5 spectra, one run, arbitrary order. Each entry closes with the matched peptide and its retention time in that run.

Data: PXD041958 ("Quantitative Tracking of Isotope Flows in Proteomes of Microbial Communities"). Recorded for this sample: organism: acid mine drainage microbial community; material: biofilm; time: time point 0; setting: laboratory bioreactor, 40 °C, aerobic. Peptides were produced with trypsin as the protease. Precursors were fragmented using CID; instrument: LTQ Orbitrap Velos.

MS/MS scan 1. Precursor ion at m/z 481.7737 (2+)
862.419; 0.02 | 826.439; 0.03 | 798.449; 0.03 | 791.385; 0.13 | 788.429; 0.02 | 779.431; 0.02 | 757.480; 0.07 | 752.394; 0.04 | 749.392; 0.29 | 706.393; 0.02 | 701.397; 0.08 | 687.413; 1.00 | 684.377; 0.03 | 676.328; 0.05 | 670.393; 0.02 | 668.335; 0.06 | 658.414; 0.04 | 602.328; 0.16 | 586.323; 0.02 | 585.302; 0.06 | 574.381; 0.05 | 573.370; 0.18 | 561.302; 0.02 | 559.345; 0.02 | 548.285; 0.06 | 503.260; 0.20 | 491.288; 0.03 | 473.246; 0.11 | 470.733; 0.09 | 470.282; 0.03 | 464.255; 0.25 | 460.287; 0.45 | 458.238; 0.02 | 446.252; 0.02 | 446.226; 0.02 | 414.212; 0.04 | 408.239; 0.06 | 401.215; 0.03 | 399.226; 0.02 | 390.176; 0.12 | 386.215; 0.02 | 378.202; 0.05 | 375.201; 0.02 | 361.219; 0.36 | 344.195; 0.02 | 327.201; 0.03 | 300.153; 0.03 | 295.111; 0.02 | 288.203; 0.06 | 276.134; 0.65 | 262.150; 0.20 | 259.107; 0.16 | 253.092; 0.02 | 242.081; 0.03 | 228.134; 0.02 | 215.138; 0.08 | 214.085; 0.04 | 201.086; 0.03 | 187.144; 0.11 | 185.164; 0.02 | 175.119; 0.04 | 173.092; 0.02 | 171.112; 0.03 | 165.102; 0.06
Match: FQNLVVSR
Estimated confidence: 0.99
Next best: n/a
Annotation:
862.419; 0.02 [unknown] | 826.439; 0.03 [unknown] | 798.449; 0.03 [y7-NH3+] | 791.385; 0.13 [unknown] | 788.429; 0.02 [b7+] | 779.431; 0.02 [unknown] | 757.480; 0.07 [unknown] | 752.394; 0.04 [unknown] | 749.392; 0.29 [unknown] | 706.393; 0.02 [unknown] | 701.397; 0.08 [b6+] | 687.413; 1.00 [y6+] | 684.377; 0.03 [unknown] | 676.328; 0.05 [unknown] | 670.393; 0.02 [y6-NH3+] | 668.335; 0.06 [unknown] | 658.414; 0.04 [unknown] | 602.328; 0.16 [b5+] | 586.323; 0.02 [unknown] | 585.302; 0.06 [b5-NH3+] | 574.381; 0.05 [unknown] | 573.370; 0.18 [y5+] | 561.302; 0.02 [unknown] | 559.345; 0.02 [unknown] | 548.285; 0.06 [unknown] | 503.260; 0.20 [b4+] | 491.288; 0.03 [unknown] | 473.246; 0.11 [unknown] | 470.733; 0.09 [unknown] | 470.282; 0.03 [unknown] | 464.255; 0.25 [unknown] | 460.287; 0.45 [y4+] | 458.238; 0.02 [unknown] | 446.252; 0.02 [unknown] | 446.226; 0.02 [unknown] | 414.212; 0.04 [unknown] | 408.239; 0.06 [y7++] | 401.215; 0.03 [unknown] | 399.226; 0.02 [unknown] | 390.176; 0.12 [b3+] | 386.215; 0.02 [unknown] | 378.202; 0.05 [unknown] | 375.201; 0.02 [unknown] | 361.219; 0.36 [y3+] | 344.195; 0.02 [y3-NH3+] | 327.201; 0.03 [internal NLV] | 300.153; 0.03 [unknown] | 295.111; 0.02 [unknown] | 288.203; 0.06 [unknown] | 276.134; 0.65 [b2+] | 262.150; 0.20 [y2+] | 259.107; 0.16 [b2-NH3+] | 253.092; 0.02 [unknown] | 242.081; 0.03 [unknown] | 228.134; 0.02 [internal NL] | 215.138; 0.08 [unknown] | 214.085; 0.04 [unknown] | 201.086; 0.03 [unknown] | 187.144; 0.11 [unknown] | 185.164; 0.02 [unknown] | 175.119; 0.04 [y1+] | 173.092; 0.02 [unknown] | 171.112; 0.03 [unknown] | 165.102; 0.06 [unknown]
Recorded at 51.7 min

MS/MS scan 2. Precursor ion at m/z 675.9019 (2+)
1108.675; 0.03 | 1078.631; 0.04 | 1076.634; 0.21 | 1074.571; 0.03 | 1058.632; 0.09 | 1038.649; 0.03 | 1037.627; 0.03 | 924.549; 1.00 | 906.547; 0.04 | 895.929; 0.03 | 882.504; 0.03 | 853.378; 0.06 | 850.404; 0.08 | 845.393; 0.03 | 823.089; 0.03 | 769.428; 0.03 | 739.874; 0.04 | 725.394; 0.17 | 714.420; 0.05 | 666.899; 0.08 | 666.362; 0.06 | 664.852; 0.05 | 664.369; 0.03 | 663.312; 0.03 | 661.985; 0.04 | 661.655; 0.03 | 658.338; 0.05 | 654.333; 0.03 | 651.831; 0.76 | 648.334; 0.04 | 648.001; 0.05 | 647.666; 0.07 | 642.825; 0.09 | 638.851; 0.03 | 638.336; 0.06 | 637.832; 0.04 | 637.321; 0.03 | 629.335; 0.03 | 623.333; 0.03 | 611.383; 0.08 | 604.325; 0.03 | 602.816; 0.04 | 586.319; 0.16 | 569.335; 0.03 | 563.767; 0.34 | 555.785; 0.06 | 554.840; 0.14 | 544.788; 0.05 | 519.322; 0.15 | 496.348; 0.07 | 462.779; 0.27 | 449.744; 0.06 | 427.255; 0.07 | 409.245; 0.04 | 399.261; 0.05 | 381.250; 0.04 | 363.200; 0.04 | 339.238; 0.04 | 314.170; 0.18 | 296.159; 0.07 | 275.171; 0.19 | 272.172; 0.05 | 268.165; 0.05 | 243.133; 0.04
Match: ELALPLKPVDAGK
Estimated confidence: 0.99
Next best: n/a
Annotation:
1108.675; 0.03 [y11+] | 1078.631; 0.04 [unknown] | 1076.634; 0.21 [b10+] | 1074.571; 0.03 [unknown] | 1058.632; 0.09 [b10-H2O+] | 1038.649; 0.03 [unknown] | 1037.627; 0.03 [y10+] | 924.549; 1.00 [y9+] | 906.547; 0.04 [y9-H2O+] | 895.929; 0.03 [unknown] | 882.504; 0.03 [unknown] | 853.378; 0.06 [unknown] | 850.404; 0.08 [unknown] | 845.393; 0.03 [unknown] | 823.089; 0.03 [unknown] | 769.428; 0.03 [unknown] | 739.874; 0.04 [unknown] | 725.394; 0.17 [unknown] | 714.420; 0.05 [y7+] | 666.899; 0.08 [precursor-H2O++] | 666.362; 0.06 [unknown] | 664.852; 0.05 [unknown] | 664.369; 0.03 [unknown] | 663.312; 0.03 [unknown] | 661.985; 0.04 [unknown] | 661.655; 0.03 [unknown] | 658.338; 0.05 [unknown] | 654.333; 0.03 [unknown] | 651.831; 0.76 [unknown] | 648.334; 0.04 [unknown] | 648.001; 0.05 [unknown] | 647.666; 0.07 [unknown] | 642.825; 0.09 [unknown] | 638.851; 0.03 [unknown] | 638.336; 0.06 [unknown] | 637.832; 0.04 [unknown] | 637.321; 0.03 [unknown] | 629.335; 0.03 [unknown] | 623.333; 0.03 [unknown] | 611.383; 0.08 [y12++] | 604.325; 0.03 [unknown] | 602.816; 0.04 [unknown] | 586.319; 0.16 [y6+] | 569.335; 0.03 [unknown] | 563.767; 0.34 [unknown] | 555.785; 0.06 [unknown] | 554.840; 0.14 [y11++] | 544.788; 0.05 [unknown] | 519.322; 0.15 [y10++] | 496.348; 0.07 [unknown] | 462.779; 0.27 [y9++] | 449.744; 0.06 [unknown] | 427.255; 0.07 [b4+] | 409.245; 0.04 [b4-H2O+] | 399.261; 0.05 [a4+] | 381.250; 0.04 [unknown] | 363.200; 0.04 [unknown] | 339.238; 0.04 [internal PLK] | 314.170; 0.18 [b3+] | 296.159; 0.07 [b3-H2O+] | 275.171; 0.19 [y3+] | 272.172; 0.05 [unknown] | 268.165; 0.05 [unknown] | 243.133; 0.04 [b2+]
Recorded at 64.1 min

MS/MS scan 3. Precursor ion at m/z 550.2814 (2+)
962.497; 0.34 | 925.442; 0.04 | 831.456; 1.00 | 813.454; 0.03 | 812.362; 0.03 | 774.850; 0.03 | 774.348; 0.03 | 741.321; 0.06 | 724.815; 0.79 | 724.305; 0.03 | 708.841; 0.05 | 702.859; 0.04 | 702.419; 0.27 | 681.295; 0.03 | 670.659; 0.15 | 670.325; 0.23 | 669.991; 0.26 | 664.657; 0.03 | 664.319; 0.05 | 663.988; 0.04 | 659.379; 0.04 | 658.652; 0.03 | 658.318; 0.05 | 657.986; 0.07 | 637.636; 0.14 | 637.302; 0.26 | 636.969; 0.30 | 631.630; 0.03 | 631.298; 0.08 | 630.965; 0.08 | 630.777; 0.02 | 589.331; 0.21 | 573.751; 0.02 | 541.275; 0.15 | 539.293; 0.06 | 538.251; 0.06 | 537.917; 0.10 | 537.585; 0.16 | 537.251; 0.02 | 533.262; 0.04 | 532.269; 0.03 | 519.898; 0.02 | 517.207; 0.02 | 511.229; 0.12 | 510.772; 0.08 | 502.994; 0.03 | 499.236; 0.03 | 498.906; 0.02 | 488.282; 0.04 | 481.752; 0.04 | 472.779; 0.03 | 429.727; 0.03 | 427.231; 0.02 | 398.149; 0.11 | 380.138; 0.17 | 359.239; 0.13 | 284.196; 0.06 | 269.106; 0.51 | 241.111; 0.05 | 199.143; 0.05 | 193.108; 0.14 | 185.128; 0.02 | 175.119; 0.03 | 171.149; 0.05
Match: HMEITEAIR
Estimated confidence: 0.99
Next best: n/a
Annotation:
962.497; 0.34 [y8+] | 925.442; 0.04 [b8+] | 831.456; 1.00 [y7+] | 813.454; 0.03 [unknown] | 812.362; 0.03 [b7+] | 774.850; 0.03 [unknown] | 774.348; 0.03 [unknown] | 741.321; 0.06 [b6+] | 724.815; 0.79 [unknown] | 724.305; 0.03 [unknown] | 708.841; 0.05 [unknown] | 702.859; 0.04 [unknown] | 702.419; 0.27 [y6+] | 681.295; 0.03 [unknown] | 670.659; 0.15 [unknown] | 670.325; 0.23 [unknown] | 669.991; 0.26 [unknown] | 664.657; 0.03 [unknown] | 664.319; 0.05 [unknown] | 663.988; 0.04 [unknown] | 659.379; 0.04 [unknown] | 658.652; 0.03 [unknown] | 658.318; 0.05 [unknown] | 657.986; 0.07 [unknown] | 637.636; 0.14 [unknown] | 637.302; 0.26 [unknown] | 636.969; 0.30 [unknown] | 631.630; 0.03 [unknown] | 631.298; 0.08 [unknown] | 630.965; 0.08 [unknown] | 630.777; 0.02 [unknown] | 589.331; 0.21 [y5+] | 573.751; 0.02 [unknown] | 541.275; 0.15 [precursor-H2O++] | 539.293; 0.06 [unknown] | 538.251; 0.06 [unknown] | 537.917; 0.10 [unknown] | 537.585; 0.16 [unknown] | 537.251; 0.02 [unknown] | 533.262; 0.04 [unknown] | 532.269; 0.03 [unknown] | 519.898; 0.02 [unknown] | 517.207; 0.02 [unknown] | 511.229; 0.12 [b4+] | 510.772; 0.08 [unknown] | 502.994; 0.03 [unknown] | 499.236; 0.03 [unknown] | 498.906; 0.02 [unknown] | 488.282; 0.04 [y4+] | 481.752; 0.04 [y8++] | 472.779; 0.03 [unknown] | 429.727; 0.03 [unknown] | 427.231; 0.02 [unknown] | 398.149; 0.11 [b3+] | 380.138; 0.17 [b3-H2O+] | 359.239; 0.13 [y3+] | 284.196; 0.06 [unknown] | 269.106; 0.51 [b2+] | 241.111; 0.05 [a2+] | 199.143; 0.05 [unknown] | 193.108; 0.14 [unknown] | 185.128; 0.02 [internal AI] | 175.119; 0.03 [y1+] | 171.149; 0.05 [unknown]
Recorded at 50.8 min

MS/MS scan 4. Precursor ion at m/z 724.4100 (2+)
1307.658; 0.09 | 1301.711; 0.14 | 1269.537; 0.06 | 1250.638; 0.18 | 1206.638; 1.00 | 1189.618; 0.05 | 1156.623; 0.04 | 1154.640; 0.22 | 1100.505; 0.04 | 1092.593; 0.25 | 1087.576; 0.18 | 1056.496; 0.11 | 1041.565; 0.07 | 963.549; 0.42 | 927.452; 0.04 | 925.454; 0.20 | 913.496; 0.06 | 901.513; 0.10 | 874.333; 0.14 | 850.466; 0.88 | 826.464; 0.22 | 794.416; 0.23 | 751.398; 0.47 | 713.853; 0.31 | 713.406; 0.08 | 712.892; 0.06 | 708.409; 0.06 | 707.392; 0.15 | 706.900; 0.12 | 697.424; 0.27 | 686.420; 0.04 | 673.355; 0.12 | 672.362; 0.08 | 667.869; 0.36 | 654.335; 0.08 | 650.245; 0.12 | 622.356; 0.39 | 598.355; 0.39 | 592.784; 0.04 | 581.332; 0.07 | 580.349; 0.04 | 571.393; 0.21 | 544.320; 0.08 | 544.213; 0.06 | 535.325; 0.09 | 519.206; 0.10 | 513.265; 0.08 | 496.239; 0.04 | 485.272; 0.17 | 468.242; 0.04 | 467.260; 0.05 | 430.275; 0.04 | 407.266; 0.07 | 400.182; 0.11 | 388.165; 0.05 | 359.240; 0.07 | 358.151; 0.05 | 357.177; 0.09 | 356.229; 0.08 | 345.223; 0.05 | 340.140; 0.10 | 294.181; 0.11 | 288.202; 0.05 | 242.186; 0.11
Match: IKNEIVESQIFK
Estimated confidence: 0.99
Next best: n/a
Annotation:
1307.658; 0.09 [unknown] | 1301.711; 0.14 [b11+] | 1269.537; 0.06 [unknown] | 1250.638; 0.18 [unknown] | 1206.638; 1.00 [y10+] | 1189.618; 0.05 [y10-NH3+] | 1156.623; 0.04 [unknown] | 1154.640; 0.22 [b10+] | 1100.505; 0.04 [unknown] | 1092.593; 0.25 [y9+] | 1087.576; 0.18 [unknown] | 1056.496; 0.11 [unknown] | 1041.565; 0.07 [b9+] | 963.549; 0.42 [y8+] | 927.452; 0.04 [unknown] | 925.454; 0.20 [unknown] | 913.496; 0.06 [b8+] | 901.513; 0.10 [unknown] | 874.333; 0.14 [unknown] | 850.466; 0.88 [y7+] | 826.464; 0.22 [b7+] | 794.416; 0.23 [unknown] | 751.398; 0.47 [y6+] | 713.853; 0.31 [unknown] | 713.406; 0.08 [unknown] | 712.892; 0.06 [unknown] | 708.409; 0.06 [unknown] | 707.392; 0.15 [unknown] | 706.900; 0.12 [unknown] | 697.424; 0.27 [b6+] | 686.420; 0.04 [unknown] | 673.355; 0.12 [unknown] | 672.362; 0.08 [unknown] | 667.869; 0.36 [y11++] | 654.335; 0.08 [unknown] | 650.245; 0.12 [unknown] | 622.356; 0.39 [y5+] | 598.355; 0.39 [b5+] | 592.784; 0.04 [unknown] | 581.332; 0.07 [b5-NH3+] | 580.349; 0.04 [b5-H2O+] | 571.393; 0.21 [unknown] | 544.320; 0.08 [unknown] | 544.213; 0.06 [unknown] | 535.325; 0.09 [y4+] | 519.206; 0.10 [unknown] | 513.265; 0.08 [unknown] | 496.239; 0.04 [unknown] | 485.272; 0.17 [b4+] | 468.242; 0.04 [b4-NH3+] | 467.260; 0.05 [b4-H2O+] | 430.275; 0.04 [unknown] | 407.266; 0.07 [y3+] | 400.182; 0.11 [unknown] | 388.165; 0.05 [unknown] | 359.240; 0.07 [unknown] | 358.151; 0.05 [unknown] | 357.177; 0.09 [internal NEI] | 356.229; 0.08 [b3+] | 345.223; 0.05 [unknown] | 340.140; 0.10 [unknown] | 294.181; 0.11 [y2+] | 288.202; 0.05 [unknown] | 242.186; 0.11 [b2+]
Recorded at 62.4 min

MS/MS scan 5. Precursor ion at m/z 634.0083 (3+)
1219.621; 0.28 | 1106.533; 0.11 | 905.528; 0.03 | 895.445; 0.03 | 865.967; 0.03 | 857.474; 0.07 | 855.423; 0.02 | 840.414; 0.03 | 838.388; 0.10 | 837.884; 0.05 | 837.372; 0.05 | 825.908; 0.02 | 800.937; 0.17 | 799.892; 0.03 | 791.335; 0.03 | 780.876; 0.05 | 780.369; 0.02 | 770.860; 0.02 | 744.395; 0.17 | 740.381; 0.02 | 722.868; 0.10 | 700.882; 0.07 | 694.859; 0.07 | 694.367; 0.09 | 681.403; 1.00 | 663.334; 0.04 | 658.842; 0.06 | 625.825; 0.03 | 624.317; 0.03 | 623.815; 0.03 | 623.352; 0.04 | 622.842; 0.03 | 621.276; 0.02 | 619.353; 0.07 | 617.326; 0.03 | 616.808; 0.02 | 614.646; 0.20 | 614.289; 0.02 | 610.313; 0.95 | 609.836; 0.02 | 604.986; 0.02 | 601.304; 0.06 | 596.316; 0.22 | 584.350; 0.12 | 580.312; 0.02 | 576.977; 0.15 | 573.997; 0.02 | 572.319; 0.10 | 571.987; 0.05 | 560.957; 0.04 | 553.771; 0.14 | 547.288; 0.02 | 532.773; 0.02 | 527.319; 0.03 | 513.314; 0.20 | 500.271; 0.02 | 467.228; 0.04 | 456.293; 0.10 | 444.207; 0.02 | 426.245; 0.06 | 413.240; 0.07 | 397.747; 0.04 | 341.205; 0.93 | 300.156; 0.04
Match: GEIISYGEEKLPAGPAIR
Estimated confidence: 0.95
Next best: GEIISYGEKELPAGPAIR (0.05)
These differ by one swap of neighbours.
Annotation (best match):
1219.621; 0.28 [b11+] | 1106.533; 0.11 [b10+] | 905.528; 0.03 [unknown] | 895.445; 0.03 [unknown] | 865.967; 0.03 [unknown] | 857.474; 0.07 [y16++] | 855.423; 0.02 [unknown] | 840.414; 0.03 [unknown] | 838.388; 0.10 [unknown] | 837.884; 0.05 [unknown] | 837.372; 0.05 [unknown] | 825.908; 0.02 [unknown] | 800.937; 0.17 [y15++] | 799.892; 0.03 [unknown] | 791.335; 0.03 [unknown] | 780.876; 0.05 [unknown] | 780.369; 0.02 [unknown] | 770.860; 0.02 [unknown] | 744.395; 0.17 [y14++] | 740.381; 0.02 [unknown] | 722.868; 0.10 [b14++] | 700.882; 0.07 [y13++] | 694.859; 0.07 [unknown] | 694.367; 0.09 [unknown] | 681.403; 1.00 [y7+] | 663.334; 0.04 [b6+] | 658.842; 0.06 [b12++] | 625.825; 0.03 [unknown] | 624.317; 0.03 [unknown] | 623.815; 0.03 [unknown] | 623.352; 0.04 [unknown] | 622.842; 0.03 [unknown] | 621.276; 0.02 [unknown] | 619.353; 0.07 [y12++] | 617.326; 0.03 [unknown] | 616.808; 0.02 [unknown] | 614.646; 0.20 [unknown] | 614.289; 0.02 [unknown] | 610.313; 0.95 [b11++] | 609.836; 0.02 [unknown] | 604.986; 0.02 [unknown] | 601.304; 0.06 [b11-H2O++] | 596.316; 0.22 [unknown] | 584.350; 0.12 [y6+] | 580.312; 0.02 [unknown] | 576.977; 0.15 [unknown] | 573.997; 0.02 [unknown] | 572.319; 0.10 [y16+++ isotope] | 571.987; 0.05 [y16+++] | 560.957; 0.04 [unknown] | 553.771; 0.14 [b10++] | 547.288; 0.02 [unknown] | 532.773; 0.02 [unknown] | 527.319; 0.03 [unknown] | 513.314; 0.20 [y5+] | 500.271; 0.02 [b5+] | 467.228; 0.04 [unknown] | 456.293; 0.10 [y4+] | 444.207; 0.02 [internal GEEK] | 426.245; 0.06 [unknown] | 413.240; 0.07 [b4+] | 397.747; 0.04 [y8++] | 341.205; 0.93 [y7++] | 300.156; 0.04 [b3+]
Recorded at 66.7 min